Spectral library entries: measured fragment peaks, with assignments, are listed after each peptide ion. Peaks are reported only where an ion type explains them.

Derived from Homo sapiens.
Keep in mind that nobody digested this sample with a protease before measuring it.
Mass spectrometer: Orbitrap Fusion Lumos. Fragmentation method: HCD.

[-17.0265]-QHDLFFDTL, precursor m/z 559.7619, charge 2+
114.091	18	y1-H2O
120.081	45	imm F
132.102	26	y1
215.139	12	y2-H2O
233.149	26	y2
249.099	13	b2
348.177	13	y3
364.125	36	b3
449.216	30	a4
477.210	100	b4
596.284	24	a5
624.277	52	b5
886.369	16	b7
Probability: 0.99

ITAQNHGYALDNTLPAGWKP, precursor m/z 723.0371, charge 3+
116.071	12	y1
136.076	11	imm Y
169.097	8	int PA
187.144	19	a2
197.128	9	b2-H2O
215.139	18	b2
226.118	19	int PAG
244.166	18	y2
328.182	25	y6 2+
412.197	33	int PAGW
540.294	50	int PAGWK
592.791	13	b11 2+
655.356	100	y6
691.331	14	b13-H2O 2+
691.825	19	b13-NH3 2+
700.336	12	b13 2+
704.355	19	b7-H2O
768.439	13	y7
885.414	19	b8
956.457	34	b9
976.987	8	y18 2+
983.533	9	y9
1027.515	10	y19 2+
1069.548	22	b10
1098.562	11	y10
1184.566	23	b11
1298.616	10	b12
1381.654	9	b13-H2O
1495.729	7	b14-NH3
Probability: 0.99